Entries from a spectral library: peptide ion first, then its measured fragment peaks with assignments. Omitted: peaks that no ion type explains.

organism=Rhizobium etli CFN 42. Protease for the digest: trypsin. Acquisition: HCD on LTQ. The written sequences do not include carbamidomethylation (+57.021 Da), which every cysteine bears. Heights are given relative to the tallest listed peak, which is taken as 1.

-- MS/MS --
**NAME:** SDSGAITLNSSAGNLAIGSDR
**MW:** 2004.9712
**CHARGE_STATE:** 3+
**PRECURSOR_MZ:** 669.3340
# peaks
    175.120  0.40 [y1]
    203.067  0.17 [b2]
    400.148  0.21 [b5-18]
    418.158  0.30 [b5]
    434.201  0.87 [y4]
    531.244  0.12 [b6]
    547.286  0.92 [y5]
    614.279  0.13 [b7-18]
    618.323  1.00 [y6]
    687.857  0.12 [y14^2]
    845.449  0.18 [y8]
    902.473  0.38 [y9]
    973.509  0.21 [y10]
    1060.536  0.14 [y11]
    1147.576  0.14 [y12]
P(correct): 99%